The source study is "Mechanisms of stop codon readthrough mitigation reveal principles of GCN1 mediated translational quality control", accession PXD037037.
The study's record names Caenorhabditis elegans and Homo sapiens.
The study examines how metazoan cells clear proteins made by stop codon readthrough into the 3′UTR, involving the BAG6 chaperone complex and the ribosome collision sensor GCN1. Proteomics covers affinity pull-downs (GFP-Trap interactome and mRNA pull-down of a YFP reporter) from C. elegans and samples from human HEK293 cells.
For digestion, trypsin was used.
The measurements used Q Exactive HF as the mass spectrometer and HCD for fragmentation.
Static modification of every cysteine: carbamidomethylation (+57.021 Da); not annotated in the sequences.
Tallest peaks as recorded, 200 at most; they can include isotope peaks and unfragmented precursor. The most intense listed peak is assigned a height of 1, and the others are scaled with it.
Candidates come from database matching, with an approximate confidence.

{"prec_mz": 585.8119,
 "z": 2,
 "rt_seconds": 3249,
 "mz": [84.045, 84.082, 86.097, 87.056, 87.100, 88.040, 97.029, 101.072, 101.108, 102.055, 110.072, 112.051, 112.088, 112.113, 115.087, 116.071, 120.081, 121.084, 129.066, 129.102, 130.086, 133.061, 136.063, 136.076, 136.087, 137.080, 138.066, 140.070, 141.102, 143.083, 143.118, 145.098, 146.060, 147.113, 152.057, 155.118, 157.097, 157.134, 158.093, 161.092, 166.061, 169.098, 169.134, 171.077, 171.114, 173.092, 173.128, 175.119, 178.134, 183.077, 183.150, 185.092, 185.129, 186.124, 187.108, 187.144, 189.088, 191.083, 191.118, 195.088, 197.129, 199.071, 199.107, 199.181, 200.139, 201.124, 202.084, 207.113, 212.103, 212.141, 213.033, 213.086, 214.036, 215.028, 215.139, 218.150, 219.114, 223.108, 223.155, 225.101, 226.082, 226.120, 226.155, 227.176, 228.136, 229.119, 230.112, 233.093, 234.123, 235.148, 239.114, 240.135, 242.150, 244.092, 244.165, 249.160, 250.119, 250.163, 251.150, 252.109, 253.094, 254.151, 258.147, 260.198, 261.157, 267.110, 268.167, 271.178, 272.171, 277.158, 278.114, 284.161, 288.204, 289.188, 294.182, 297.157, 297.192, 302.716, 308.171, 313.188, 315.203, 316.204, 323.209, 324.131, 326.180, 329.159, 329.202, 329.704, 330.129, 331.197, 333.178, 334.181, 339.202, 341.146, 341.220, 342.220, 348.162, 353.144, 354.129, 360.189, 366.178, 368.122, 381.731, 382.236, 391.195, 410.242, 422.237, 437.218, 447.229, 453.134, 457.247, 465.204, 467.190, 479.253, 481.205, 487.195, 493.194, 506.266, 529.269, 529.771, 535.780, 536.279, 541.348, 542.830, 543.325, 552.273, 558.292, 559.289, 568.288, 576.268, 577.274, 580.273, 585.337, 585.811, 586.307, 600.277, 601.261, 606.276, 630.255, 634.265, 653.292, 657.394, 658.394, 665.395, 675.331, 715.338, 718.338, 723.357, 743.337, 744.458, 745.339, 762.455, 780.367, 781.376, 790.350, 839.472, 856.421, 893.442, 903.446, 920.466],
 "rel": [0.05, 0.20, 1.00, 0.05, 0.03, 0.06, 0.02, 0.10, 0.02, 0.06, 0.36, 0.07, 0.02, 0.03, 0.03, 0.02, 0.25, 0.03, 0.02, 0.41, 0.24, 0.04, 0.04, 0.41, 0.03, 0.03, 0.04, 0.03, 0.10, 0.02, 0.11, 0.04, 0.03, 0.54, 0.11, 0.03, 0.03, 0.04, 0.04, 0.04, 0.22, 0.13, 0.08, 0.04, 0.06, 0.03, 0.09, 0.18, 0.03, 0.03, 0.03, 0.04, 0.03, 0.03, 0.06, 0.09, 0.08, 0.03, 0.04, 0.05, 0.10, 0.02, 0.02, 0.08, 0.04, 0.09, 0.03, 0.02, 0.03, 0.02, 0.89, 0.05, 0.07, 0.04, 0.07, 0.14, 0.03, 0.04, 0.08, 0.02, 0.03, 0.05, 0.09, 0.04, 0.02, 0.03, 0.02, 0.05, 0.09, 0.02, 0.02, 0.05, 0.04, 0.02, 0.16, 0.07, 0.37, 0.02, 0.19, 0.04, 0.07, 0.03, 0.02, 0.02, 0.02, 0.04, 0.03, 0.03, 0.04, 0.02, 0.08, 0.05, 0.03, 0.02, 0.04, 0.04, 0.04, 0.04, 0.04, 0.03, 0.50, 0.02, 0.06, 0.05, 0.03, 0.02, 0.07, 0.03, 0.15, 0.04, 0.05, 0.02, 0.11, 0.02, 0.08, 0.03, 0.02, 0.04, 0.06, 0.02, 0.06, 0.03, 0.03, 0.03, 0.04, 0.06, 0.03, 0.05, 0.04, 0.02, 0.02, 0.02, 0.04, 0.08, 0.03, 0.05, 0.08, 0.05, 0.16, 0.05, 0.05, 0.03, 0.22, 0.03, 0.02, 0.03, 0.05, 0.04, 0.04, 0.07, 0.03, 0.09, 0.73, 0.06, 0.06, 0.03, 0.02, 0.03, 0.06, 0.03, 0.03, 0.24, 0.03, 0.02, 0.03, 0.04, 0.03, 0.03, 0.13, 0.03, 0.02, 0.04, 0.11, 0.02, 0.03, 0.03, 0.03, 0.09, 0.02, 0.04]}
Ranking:
1. IHDDVYIPAK 0.99
Formula: C54H83N13O16
Calculated monoisotopic mass: 1169.6081 Da
Precursor mass error: +1.0 ppm
Matched intensity: 35%
From protein: glutathione transferase (gst-35, Q8T7Z3)
Protein positions: 130-139
Precursor neutral mass: 1169.609 Da
Assigned peaks:
- y(1), 147.113
- y(2), 218.150
- y(3), 315.203
- y(8), 920.466
- y(9)++, 529.269
- b(2), 251.150
- b(3), 366.178
- b(4), 481.205
- b(5), 580.273
- b(6), 743.337
- b(7), 856.421
- y(1)-H2O, 129.102
- y(1)-NH3, 130.086
- y(2)-H2O, 200.139
- y(2)-NH3, 201.124
- y(3)-H2O, 297.192
- y(8)-NH3, 903.446
- a(2), 223.155
- a(6), 715.338
- precursor++, 585.811
- internal DDV, 330.129
- internal HDD, 368.122
- internal HDDV, 467.190
- internal DDVY, 493.194
- K-NH3 immonium, 84.082
- L/I immonium, 86.097
- D immonium, 88.040
- K immonium, 101.108
- H immonium, 110.072
- Y immonium, 136.076
- L/I immonium 13C, 87.100
- Y immonium 13C, 137.080
- y(3) 13C, 316.204
- y(9)++ 13C, 529.771